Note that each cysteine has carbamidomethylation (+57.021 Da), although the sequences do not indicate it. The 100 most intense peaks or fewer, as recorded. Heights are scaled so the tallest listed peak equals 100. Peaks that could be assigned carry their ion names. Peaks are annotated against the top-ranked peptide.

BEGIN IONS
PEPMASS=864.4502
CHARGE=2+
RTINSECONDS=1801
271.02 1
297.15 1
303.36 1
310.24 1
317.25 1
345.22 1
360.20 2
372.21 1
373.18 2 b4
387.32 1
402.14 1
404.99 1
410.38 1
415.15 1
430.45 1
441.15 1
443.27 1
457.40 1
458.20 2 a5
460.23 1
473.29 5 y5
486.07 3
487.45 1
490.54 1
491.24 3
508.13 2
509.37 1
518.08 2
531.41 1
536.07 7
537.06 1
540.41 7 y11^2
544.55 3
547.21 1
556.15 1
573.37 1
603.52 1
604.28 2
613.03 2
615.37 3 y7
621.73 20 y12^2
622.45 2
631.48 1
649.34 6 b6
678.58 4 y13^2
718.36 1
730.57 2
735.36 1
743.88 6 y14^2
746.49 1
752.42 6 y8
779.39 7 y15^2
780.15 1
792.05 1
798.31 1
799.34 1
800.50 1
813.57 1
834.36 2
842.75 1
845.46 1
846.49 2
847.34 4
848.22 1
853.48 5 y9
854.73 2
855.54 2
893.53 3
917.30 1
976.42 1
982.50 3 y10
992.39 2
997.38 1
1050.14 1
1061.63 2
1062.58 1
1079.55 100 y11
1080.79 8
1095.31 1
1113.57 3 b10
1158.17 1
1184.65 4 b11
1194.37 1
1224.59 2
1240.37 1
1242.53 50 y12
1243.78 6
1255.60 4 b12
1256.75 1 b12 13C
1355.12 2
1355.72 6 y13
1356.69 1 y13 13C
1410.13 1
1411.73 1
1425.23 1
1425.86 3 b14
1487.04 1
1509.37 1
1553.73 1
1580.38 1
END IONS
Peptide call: GIAMIYPETHAAGIGAR (very strong)
PTMs: none
Elemental formula: C76H122N22O22S
Explained intensity: 69%
From protein: R-phenyllactate dehydratase subunit alpha (fldB, A0A136WE19)
Residues: 50-66
Cleavage: one end was not made by the enzyme
Order not fixed by the main ion series: G1-I2, G13-I14, G15-R17

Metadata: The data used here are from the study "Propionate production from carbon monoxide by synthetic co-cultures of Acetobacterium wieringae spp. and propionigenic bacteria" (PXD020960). The study covers Acetobacterium wieringae and Anaerotignum neopropionicum DSM 3847. The sample: strain: Acetobacterium wieringae strain JM + Anaerotignum neopropionicum DSM 3847; material: cell pellet; treatment: carbon monoxide with 20 mM acetate; medium: basal medium with 1 mM formate, 0.1 g/L yeast extract, 20 mM acetate, CO/N2/CO2 (50:30:20) headspace; time: day 15; extract: SDS lysate, in-gel trypsin digest; fraction: gel slice 2. Proteins were digested with trypsin. Instrument: LTQ Orbitrap, CID. Fragments were measured at unit resolution, so match them within 0.5 m/z.